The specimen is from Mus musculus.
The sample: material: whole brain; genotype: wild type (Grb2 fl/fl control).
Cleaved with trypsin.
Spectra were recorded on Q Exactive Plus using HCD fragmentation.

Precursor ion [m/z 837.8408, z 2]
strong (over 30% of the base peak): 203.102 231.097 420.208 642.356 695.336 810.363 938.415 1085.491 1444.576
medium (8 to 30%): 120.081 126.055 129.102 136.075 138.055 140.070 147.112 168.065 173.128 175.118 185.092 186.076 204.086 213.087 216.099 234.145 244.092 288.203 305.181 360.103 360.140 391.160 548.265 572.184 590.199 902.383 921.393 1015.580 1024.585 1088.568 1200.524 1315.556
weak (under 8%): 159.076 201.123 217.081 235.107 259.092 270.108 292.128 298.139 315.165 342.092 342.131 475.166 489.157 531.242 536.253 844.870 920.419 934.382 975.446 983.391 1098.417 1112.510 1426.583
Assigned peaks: 147.112 y1 +K, 234.145 y2 +S, 305.181 y3 +A, 420.208 y4 +D, 548.265 y5 +Q, 695.336 y6 +F, 810.363 y7 +D, 938.415 y8 +Q, 1085.491 y9 +F, 1200.524 y10 +D, 1315.556 y11 +D, 1444.576 y12 +E, 231.097 b2 +TE, 360.140 b3 +E, 475.166 b4 +D, 590.199 b5 +D, 129.102 y1-H2O, 531.242 y5-NH3, 920.419 y8-H2O, 921.393 y8-NH3, 1426.583 y12-H2O, 213.087 b2-H2O, 342.131 b3-H2O, 572.184 b5-H2O, 203.102 a2, 159.076 int(AS), 216.099 int(QD-CO), 244.092 int(QD), 259.092 int(EE), 342.092 int(EDD-H2O), 360.103 int(EDD), 391.160 int(DFQ), 120.081 imm(F)
Top candidate: TEEDDFQDFQDASK
How sure: 99%
Modifications: none
Chemical formula: C70H99N17O31
Precursor mass error: -1.3 ppm
Explained intensity: 65%
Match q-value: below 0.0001
Source protein: Synergin gamma (Synrg, Q5SV85)
Location: 451-464
Protein's organism: Mus musculus
Neutral mass: 1673.667 Da
Order not shown by the fragments: T1-E2